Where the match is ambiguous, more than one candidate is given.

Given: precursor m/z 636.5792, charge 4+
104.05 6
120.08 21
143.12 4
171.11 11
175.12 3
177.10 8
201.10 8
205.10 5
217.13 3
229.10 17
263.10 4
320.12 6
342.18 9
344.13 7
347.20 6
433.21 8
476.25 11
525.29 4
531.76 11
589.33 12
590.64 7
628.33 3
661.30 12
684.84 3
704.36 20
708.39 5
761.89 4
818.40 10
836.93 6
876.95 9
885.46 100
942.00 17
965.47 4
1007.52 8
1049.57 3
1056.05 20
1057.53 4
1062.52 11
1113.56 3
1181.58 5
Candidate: IGFDPMLPGFRHLPFNDLETAR
Assignment confidence: 99%
Other contenders: nothing close
Mods: none; Precursor error: +3.4 ppm; Share of listed intensity explained: 95%; Backbone bonds with an ion: 16 of 21; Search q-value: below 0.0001; From protein: Acetylornithine and succinylornithine aminotransferase (Amuc_0872, B2UQH0); Position in protein: 158-179; Species: Akkermansia muciniphila; Residues the ladder does not order: I1-G2, G9-H12, T20-A21
Fragment assignments:
104.05 6 imm(M)
120.08 21 imm(F)
143.12 4 a_2
171.11 11 b_2
175.12 3 y_1
177.10 8 internal-GF-CO
201.10 8 internal-PM-CO
205.10 5 internal-GF
217.13 3 unknown
229.10 17 internal-PM
263.10 4 internal-FD
320.12 6 internal-GFD
342.18 9 internal-PML
344.13 7 internal-DPM
347.20 6 y_3
433.21 8 b_4
476.25 11 y_4
525.29 4 unknown
531.76 11 y_9++
589.33 12 y_5
590.64 7 y_15+++
628.33 3 y_16+++
661.30 12 b_6
684.84 3 b_12++
704.36 20 y_6
708.39 5 internal-PGFRHL
761.89 4 unknown
818.40 10 y_7
836.93 6 y_14++
876.95 9 y_15-NH3++
885.46 100 y_15++
942.00 17 y_16++
965.47 4 y_8
1007.52 8 y_17++
1049.57 3 unknown
1056.05 20 y_18++
1057.53 4 b_10-H2O
1062.52 11 y_9
1113.56 3 y_19++
1181.58 5 unknown

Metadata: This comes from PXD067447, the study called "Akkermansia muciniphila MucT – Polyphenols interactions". Sample: Akkermansia muciniphila ATCC BAA-835. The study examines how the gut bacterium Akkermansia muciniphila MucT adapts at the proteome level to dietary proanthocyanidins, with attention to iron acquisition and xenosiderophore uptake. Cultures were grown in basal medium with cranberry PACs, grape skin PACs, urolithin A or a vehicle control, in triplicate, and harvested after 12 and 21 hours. Recorded for this sample: strain: MucT (ATCC BAA-835); material: cells; medium: basal medium; treatment: vehicle control; time: 12 h. Cleavage enzyme: trypsin. Run on Orbitrap Exploris 480, fragmented with HCD.